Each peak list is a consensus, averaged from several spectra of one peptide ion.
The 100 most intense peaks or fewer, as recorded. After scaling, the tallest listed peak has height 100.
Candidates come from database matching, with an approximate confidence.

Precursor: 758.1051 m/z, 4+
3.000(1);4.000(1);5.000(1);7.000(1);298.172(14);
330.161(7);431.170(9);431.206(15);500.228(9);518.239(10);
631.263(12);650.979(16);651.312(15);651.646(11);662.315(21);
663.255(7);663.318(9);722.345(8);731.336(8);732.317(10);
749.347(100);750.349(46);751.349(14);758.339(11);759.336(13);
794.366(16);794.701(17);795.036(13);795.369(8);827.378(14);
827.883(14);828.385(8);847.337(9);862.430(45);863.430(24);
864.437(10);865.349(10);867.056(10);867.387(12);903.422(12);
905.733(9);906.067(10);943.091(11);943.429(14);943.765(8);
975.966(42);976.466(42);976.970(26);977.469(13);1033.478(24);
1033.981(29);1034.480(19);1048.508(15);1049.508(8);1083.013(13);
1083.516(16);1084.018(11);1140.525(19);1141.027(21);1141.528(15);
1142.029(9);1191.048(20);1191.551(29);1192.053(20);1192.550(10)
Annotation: 662.315 -> y5 | 749.347 -> y6 | 862.430 -> y7 | 1048.508 -> y8 | 827.378 -> y13^2 | 975.966 -> y16^2 | 650.979 -> y16^3 | 1033.478 -> y17^2 | 1083.013 -> y18^2 | 722.345 -> y18^3 | 1140.525 -> y19^2 | 1191.048 -> y20^2 | 794.366 -> y20^3 | 867.056 -> y22^3 | 943.091 -> y24^3 | 431.206 -> b4 | 518.239 -> b5 | 865.349 -> b8 | 731.336 -> y6-H2O | 298.172 -> b3-H2O | 500.228 -> b5-H2O | 631.263 -> b6-H2O | 732.317 -> b7-H2O | 847.337 -> b8-H2O | 330.161 -> TLD internal | 431.170 -> TDVD internal | 651.312 -> y16^3 13C | 651.646 -> y16^3 13C2 | 663.318 -> y5 13C | 750.349 -> y6 13C | 751.349 -> y6 13C2 | 794.701 -> y20^3 13C | 795.036 -> y20^3 13C2 | 795.369 -> y20^3 13C3 | 827.883 -> y13^2 13C | 828.385 -> y13^2 13C2 | 863.430 -> y7 13C | 864.437 -> y7 13C2 | 867.387 -> y22^3 13C | 943.429 -> y24^3 13C | 943.765 -> y24^3 13C2 | 976.466 -> y16^2 13C | 976.970 -> y16^2 13C2 | 977.469 -> y16^2 13C3 | 1033.981 -> y17^2 13C | 1034.480 -> y17^2 13C2 | 1049.508 -> y8 13C | 1083.516 -> y18^2 13C | 1084.018 -> y18^2 13C2 | 1141.027 -> y19^2 13C | 1141.528 -> y19^2 13C2 | 1142.029 -> y19^2 13C3 | 1191.551 -> y20^2 13C | 1192.053 -> y20^2 13C2 | 1192.550 -> y20^2 13C3
Sequence: TTLDSMTDVDPTVHASFYWISSQYHK
Chance of being right: 99%
Also possible: none found
Modifications: none
Explained intensity: 94%
Cleavages seen: 13 of 25

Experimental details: The sample is from Zea mays. Peptides were fragmented with CID.